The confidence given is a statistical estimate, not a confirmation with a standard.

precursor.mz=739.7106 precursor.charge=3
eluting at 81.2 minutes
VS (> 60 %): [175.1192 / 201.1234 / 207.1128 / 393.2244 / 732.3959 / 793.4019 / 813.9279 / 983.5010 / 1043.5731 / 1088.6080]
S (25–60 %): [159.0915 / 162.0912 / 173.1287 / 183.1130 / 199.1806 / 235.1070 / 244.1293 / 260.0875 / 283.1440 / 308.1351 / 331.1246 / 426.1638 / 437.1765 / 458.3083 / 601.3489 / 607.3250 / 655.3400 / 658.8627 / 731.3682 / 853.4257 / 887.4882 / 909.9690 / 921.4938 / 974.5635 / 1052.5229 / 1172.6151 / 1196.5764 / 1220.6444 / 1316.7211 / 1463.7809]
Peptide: ISENFYFDLNSDSVKGLLR
ID confidence: very strong
Formula: C100H153N25O32
Monoisotopic mass: 2216.1113 Da
Precursor error: -0.6 ppm
Cleavages seen: 10 of 18
Fragment annotation: y13^2 732.3959, y14^2 813.9279, y1 175.1192, b2 201.1234, y10 1088.6080, y12^2 658.8627, y4 458.3083, y9 974.5635, y12 1316.7211, a2 173.1287, b2-18 183.1130, internal-SEN 331.1246, y11^2 601.3489, y18^2 1052.5229, y13 1463.7809, internal-YFD 426.1638
Probable co-eluting peptide: FSGDLDDQTCREDLHFLFSNHGEIKWVDFAR (5+, m/z 740.35): b2 235.1070, y3 393.2244, y6 793.4019, y7 921.4938, y10 1220.6444

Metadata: Sample organism: Mus musculus. Experimental condition: material: nuclear extract; extract: GFP-trap immunoprecipitate. The proteins had been digested by trypsin. Recorded with HCD fragmentation (instrument: Q Exactive HF-X).